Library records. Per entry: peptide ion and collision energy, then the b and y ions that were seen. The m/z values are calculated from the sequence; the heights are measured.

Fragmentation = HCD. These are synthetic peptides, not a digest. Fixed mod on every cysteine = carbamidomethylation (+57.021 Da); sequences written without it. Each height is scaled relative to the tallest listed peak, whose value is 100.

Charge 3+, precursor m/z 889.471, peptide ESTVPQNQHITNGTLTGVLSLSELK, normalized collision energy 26
147.113 ... 1 <y_1>
217.082 ... 2 <b_2>
260.197 ... 2 <y_2>
318.130 ... 13 <b_3>
417.198 ... 5 <b_4>
476.271 ... 4 <y_4>
589.356 ... 2 <y_5>
676.388 ... 8 <y_6>
754.360 ... 1 <b_14(2+)>
789.472 ... 10 <y_7>
888.540 ... 3 <y_8>
889.937 ... 3 <b_17(2+)>
892.002 ... 1 <y_17(2+)>
945.562 ... 14 <y_9>
956.031 ... 1 <y_18(2+)>
996.013 ... 1 <b_19(2+)>
1013.052 ... 4 <y_19(2+)>
1046.609 ... 15 <y_10>
1077.082 ... 2 <y_20(2+)>
1125.608 ... 100 <y_21(2+)>
1159.693 ... 5 <y_11>
1175.142 ... 4 <y_22(2+)>
1225.666 ... 3 <y_23(2+)>
1260.741 ... 1 <y_12>
1317.762 ... 3 <y_13>
1431.805 ... 1 <y_14>
1532.853 ... 4 <y_15>

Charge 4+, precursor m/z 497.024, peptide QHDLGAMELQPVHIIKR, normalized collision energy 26
175.119 ... 10 <y_1>
303.214 ... 4 <y_2>
333.724 ... 5 <y_5(2+)>
383.258 ... 3 <y_6(2+)>
431.785 ... 100 <y_7(2+)>
441.692 ... 4 <b_8(2+)>
455.267 ... 14 <y_11(3+)>
494.236 ... 4 <b_4>
495.814 ... 14 <y_8(2+)>
498.234 ... 3 <b_9(2+)>
529.382 ... 3 <y_4>
551.257 ... 13 <b_5>
552.356 ... 54 <y_9(2+)>
616.877 ... 92 <y_10(2+)>
622.294 ... 73 <b_6>
666.441 ... 4 <y_5>
682.398 ... 26 <y_11(2+)>
753.335 ... 22 <b_7>
862.562 ... 46 <y_7>
882.377 ... 17 <b_8>

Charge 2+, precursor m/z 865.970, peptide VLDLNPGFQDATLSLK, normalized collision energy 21
147.113 ... 3 <y_1>
213.160 ... 8 <b_2>
260.197 ... 4 <y_2>
328.187 ... 35 <b_3>
347.229 ... 12 <y_3>
441.271 ... 20 <b_4>
460.313 ... 4 <y_4>
540.290 ... 1 <y_10(2+)>
555.314 ... 75 <b_5>
561.361 ... 4 <y_5>
588.817 ... 26 <y_11(2+)>
632.398 ... 3 <y_6>
645.838 ... 14 <y_12(2+)>
652.366 ... 4 <b_6>
702.380 ... 5 <y_13(2+)>
709.388 ... 2 <b_7>
747.425 ... 5 <y_7>
759.894 ... 7 <y_14(2+)>
816.436 ... 2 <y_15(2+)>
856.456 ... 3 <b_8>
875.483 ... 8 <y_8>
984.515 ... 1 <b_9>
1022.552 ... 3 <y_9>
1079.573 ... 6 <y_10>
1099.542 ... 1 <b_10>
1170.579 ... 1 <b_11>
1176.626 ... 100 <y_11>
1271.627 ... 1 <b_12>
1290.669 ... 19 <y_12>
1384.711 ... 1 <b_13>
1403.753 ... 2 <y_13>
1471.743 ... 1 <b_14>
1518.780 ... 3 <y_14>
1584.827 ... 1 <b_15>

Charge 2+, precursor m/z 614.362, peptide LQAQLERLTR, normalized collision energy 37
175.119 ... 100 <y_1>
242.150 ... 52 <b_2>
276.167 ... 4 <y_2>
313.187 ... 17 <b_3>
389.251 ... 15 <y_3>
441.246 ... 5 <b_4>
493.791 ... 14 <y_8(2+)>
557.820 ... 18 <y_9(2+)>
986.574 ... 13 <y_8>
1053.605 ... 5 <b_9>

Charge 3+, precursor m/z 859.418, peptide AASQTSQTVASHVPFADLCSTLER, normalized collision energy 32
143.081 ... 26 <b_2>
175.119 ... 13 <y_1>
230.114 ... 15 <b_3>
304.162 ... 3 <y_2>
358.172 ... 5 <b_4>
417.246 ... 8 <y_3>
459.220 ... 7 <b_5>
497.237 ... 2 <y_8(2+)>
518.293 ... 3 <y_4>
532.756 ... 1 <y_9(2+)>
546.252 ... 4 <b_6>
585.281 ... 2 <b_12(2+)>
605.325 ... 10 <y_5>
654.816 ... 13 <y_11(2+)>
674.310 ... 1 <b_7>
683.341 ... 4 <b_14(2+)>
704.350 ... 3 <y_12(2+)>
765.356 ... 14 <y_6>
775.358 ... 4 <b_8>
792.394 ... 3 <b_16(2+)>
816.396 ... 1 <y_14(2+)>
851.914 ... 2 <y_15(2+)>
874.427 ... 2 <b_9>
878.440 ... 20 <y_7>
901.449 ... 2 <y_16(2+)>
951.973 ... 3 <y_17(2+)>
993.467 ... 18 <y_8>
1016.002 ... 1 <y_18(2+)>
1059.518 ... 4 <y_19(2+)>
1064.504 ... 11 <y_9>
1110.042 ... 5 <y_20(2+)>
1169.555 ... 1 <b_12>
1211.573 ... 6 <y_10>
1268.623 ... 2 <b_13>
1308.625 ... 100 <y_11>
1407.694 ... 10 <y_12>
1544.753 ... 3 <y_13>
1631.785 ... 3 <y_14>
1702.822 ... 2 <y_15>